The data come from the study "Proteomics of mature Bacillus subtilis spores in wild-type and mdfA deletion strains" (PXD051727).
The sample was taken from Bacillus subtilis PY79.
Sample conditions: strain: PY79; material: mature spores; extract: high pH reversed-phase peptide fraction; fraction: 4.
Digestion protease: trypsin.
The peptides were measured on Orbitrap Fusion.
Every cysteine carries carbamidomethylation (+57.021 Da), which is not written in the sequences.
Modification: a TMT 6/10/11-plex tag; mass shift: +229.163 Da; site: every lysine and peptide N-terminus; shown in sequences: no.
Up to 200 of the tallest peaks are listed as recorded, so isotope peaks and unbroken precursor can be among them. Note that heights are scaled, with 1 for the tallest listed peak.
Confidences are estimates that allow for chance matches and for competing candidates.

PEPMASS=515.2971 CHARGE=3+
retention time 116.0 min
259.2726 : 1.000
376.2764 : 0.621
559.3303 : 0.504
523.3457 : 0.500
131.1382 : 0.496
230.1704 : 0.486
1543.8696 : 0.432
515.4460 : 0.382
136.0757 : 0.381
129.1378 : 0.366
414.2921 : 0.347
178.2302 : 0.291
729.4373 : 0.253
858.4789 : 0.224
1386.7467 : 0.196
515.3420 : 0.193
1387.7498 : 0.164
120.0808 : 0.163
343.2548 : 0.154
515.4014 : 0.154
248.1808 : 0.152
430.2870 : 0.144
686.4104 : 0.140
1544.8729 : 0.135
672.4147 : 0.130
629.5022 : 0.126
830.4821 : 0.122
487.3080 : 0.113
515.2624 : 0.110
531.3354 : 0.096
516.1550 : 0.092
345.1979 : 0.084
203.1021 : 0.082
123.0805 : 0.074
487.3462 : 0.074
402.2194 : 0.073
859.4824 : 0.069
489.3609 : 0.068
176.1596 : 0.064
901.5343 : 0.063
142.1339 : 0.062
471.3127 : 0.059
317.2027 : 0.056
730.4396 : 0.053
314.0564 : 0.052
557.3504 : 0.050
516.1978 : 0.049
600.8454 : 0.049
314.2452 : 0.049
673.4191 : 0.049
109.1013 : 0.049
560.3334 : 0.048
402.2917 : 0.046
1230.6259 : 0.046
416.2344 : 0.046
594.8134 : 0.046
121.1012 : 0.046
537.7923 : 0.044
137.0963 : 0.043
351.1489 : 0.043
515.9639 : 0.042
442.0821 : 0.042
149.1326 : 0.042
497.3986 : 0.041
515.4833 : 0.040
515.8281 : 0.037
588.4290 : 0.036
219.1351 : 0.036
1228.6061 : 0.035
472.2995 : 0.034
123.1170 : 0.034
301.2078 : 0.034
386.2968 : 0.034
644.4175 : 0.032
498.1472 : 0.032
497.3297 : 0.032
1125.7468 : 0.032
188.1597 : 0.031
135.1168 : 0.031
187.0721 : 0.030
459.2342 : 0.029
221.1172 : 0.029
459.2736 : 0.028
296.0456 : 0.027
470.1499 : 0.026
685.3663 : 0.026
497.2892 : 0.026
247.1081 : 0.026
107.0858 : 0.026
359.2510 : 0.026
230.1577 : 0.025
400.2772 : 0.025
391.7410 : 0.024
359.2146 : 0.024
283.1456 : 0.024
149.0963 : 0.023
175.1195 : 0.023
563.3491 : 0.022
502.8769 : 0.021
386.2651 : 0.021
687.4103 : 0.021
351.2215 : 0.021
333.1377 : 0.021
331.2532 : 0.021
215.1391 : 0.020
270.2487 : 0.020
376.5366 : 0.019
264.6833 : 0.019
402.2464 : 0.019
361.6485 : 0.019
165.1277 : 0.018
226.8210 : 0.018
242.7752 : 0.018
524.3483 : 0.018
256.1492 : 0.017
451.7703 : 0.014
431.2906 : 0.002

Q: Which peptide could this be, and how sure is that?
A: {"SLELGEYFK": 0.99}

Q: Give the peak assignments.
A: 376.2764 (y1 +K), 523.3457 (y2 +F), 686.4104 (y3 +Y), 317.2027 (b1 +S), 430.2870 (b2 +L), 559.3303 (b3 +E), 672.4147 (b4 +L), 729.4373 (b5 +G), 858.4789 (b6 +E), 359.2510 (y1-NH3), 402.2917 (a2), 531.3354 (a3), 644.4175 (a4), 830.4821 (a6), 120.0808 (imm(F)), 136.0757 (imm(Y)), 230.1704 (tag ion), 129.1378 (tag reporter), 131.1382 (tag reporter), 431.2906 (b2 isotope), 524.3483 (y2 isotope), 560.3334 (b3 isotope), 673.4191 (b4 isotope), 687.4103 (y3 isotope), 730.4396 (b5 isotope), 859.4824 (b6 isotope)

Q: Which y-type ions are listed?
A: y1, y2 and y3.

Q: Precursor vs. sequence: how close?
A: Error in ppm: -0.3 (calculated m/z 515.2973).

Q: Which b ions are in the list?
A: b1, b2, b3, b4, b5 and b6.

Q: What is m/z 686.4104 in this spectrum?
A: The peak at m/z 686.4104 belongs to y3, i.e. the last 3 residues (YFK), charge 1+.